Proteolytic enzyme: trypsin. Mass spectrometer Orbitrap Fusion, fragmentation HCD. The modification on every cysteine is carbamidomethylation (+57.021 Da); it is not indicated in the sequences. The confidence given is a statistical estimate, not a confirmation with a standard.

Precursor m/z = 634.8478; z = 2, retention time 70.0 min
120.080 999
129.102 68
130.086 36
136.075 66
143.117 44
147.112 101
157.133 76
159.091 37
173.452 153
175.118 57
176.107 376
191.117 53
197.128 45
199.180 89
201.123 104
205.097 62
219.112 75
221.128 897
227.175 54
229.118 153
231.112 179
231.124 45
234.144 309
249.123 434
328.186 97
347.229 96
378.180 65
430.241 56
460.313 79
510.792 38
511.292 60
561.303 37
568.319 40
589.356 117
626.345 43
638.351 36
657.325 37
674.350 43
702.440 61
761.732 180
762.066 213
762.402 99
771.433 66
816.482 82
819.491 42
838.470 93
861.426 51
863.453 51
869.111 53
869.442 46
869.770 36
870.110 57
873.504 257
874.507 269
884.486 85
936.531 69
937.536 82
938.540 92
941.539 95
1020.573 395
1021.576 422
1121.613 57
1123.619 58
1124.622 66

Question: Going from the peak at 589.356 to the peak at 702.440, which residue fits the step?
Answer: The interval measures 113.084 and matches leucine or isoleucine (L/I), residue mass 113.084.

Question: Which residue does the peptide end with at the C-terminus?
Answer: The residue is lysine (K).

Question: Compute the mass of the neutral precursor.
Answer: The calculation (m/z − 1.00728) × 2 returns 1267.681 Da.

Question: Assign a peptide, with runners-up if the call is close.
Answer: FTFGNIELISK (99%)

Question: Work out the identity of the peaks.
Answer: 120.080 [Imm-F]; 129.102 [y1-H2O]; 130.086 [y1-NH3]; 147.112 [y1]; 199.180 [internal LI-CO]; 201.123 [internal IS]; 205.097 [internal FG]; 221.128 [a2]; 227.175 [internal LI]; 231.112 [b2-H2O]; 234.144 [y2]; 249.123 [b2]; 347.229 [y3]; 378.180 [b3-H2O]; 460.313 [y4]; 510.792 [y9++]; 589.356 [y5]; 702.440 [y6]; 816.482 [y7]; 873.504 [y8]; 874.507 [y8 isotope]; 1020.573 [y9]; 1021.576 [y9 isotope]; 1121.613 [y10]

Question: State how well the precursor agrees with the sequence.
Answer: The calculated value is m/z 634.8479, and the resulting error is -0.2 ppm.